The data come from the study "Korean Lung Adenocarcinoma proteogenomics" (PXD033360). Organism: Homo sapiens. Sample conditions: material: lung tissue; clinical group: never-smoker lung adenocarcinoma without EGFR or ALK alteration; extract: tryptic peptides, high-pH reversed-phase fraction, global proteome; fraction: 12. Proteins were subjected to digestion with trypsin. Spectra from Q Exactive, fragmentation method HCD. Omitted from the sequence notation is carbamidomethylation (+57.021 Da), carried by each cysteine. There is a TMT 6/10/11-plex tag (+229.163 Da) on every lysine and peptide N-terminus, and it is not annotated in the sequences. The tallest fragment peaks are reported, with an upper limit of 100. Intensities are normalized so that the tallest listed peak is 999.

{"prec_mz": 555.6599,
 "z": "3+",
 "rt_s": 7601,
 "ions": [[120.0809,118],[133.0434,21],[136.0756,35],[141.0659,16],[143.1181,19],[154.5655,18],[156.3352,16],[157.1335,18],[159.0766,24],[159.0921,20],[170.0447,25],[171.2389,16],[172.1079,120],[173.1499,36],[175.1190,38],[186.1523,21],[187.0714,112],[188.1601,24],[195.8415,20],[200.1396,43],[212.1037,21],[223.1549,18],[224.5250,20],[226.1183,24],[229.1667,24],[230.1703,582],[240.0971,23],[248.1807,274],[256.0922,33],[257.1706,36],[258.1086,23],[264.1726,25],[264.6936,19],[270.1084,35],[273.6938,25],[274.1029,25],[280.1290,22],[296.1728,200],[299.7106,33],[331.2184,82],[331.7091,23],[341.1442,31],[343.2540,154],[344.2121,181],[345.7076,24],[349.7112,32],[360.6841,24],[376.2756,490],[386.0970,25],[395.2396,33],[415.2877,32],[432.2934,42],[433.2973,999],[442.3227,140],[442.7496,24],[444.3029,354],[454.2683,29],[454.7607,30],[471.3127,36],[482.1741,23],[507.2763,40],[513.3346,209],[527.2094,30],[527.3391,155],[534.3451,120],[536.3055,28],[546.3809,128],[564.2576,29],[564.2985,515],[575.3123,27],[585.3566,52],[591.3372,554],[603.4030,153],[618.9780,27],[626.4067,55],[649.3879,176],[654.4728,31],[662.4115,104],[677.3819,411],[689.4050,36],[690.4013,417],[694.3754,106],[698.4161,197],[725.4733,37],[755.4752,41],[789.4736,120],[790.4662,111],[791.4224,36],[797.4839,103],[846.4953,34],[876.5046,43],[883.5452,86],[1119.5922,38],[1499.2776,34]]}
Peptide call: TLM(+15.99)VVGESGLGK (99%)
Elemental formula: C67[13C]8H131N15[15N]2O22S | Monoisotopic mass: 1663.9584 Da | Intensity explained: 48% | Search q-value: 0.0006 | Specificity: one end was not made by the enzyme | Stretches of unproven order: E7-S8
Ions assigned:
- 433.2973: y2
- 230.1703: intact tag
- 591.3372: b3
- 376.2756: y1
- 690.4013: b4
- 444.3029: b2
- 527.3391: b3-CH4SO
- 603.4030: y4
- 546.3809: y3
- 789.4736: b5
- 662.4115: a4
- 331.2184: b1
- 626.4067: b4-CH4SO
- 876.5046: y7
- 1119.5922: b9
- 725.4733: b5-CH4SO
- 846.4953: b6
- 256.0922: int. GES-H2O
- 415.2877: y2-H2O
- 273.6938: y3^2
- 274.1029: int. GES